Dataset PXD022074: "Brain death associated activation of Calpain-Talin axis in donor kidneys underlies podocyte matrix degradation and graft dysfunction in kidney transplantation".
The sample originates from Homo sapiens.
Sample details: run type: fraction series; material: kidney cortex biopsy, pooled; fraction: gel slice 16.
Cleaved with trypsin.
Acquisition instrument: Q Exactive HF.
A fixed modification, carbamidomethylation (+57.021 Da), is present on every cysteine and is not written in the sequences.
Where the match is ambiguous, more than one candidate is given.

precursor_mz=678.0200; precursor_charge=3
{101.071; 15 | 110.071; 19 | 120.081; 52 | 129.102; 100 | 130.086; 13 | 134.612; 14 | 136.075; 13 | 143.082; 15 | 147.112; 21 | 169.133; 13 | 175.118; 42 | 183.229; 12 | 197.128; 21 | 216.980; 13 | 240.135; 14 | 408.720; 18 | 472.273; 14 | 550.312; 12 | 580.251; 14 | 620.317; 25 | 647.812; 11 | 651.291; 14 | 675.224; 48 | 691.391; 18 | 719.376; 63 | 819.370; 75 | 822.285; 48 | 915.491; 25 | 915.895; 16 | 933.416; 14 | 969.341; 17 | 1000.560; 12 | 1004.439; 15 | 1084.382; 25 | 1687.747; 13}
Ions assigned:
| m/z | ion |
|---|---|
| 175.12 | y1 +R |
| 580.25 | y5 |
| 651.29 | y6 +A |
| 819.37 | y8 +PA |
| 933.42 | y9 +N |
| 1004.44 | y10 +A |
| 620.32 | b6 |
| 719.38 | b7 +V |
| 408.72 | b8²⁺ +P |
| 915.49 | b9 +V |
| 550.31 | b11²⁺ +LA |
| 691.39 | b14²⁺ +NPA |
| 143.08 | internal-AA |
| 169.13 | internal-VP-CO |
| 197.13 | internal-VP |
| 240.14 | internal-PAA |
| 120.08 | Imm-F |
Proposed sequence: RASFSAVPVLANPAATSGCR
Confidence: 99%
Also possible: none
Mods: only the fixed ones; Molecular formula: C86H142N28O27S; Error: +3.0 ppm; Matched intensity: 52%; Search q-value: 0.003; Taxon: Homo sapiens; Peptide ends: one end was not made by the enzyme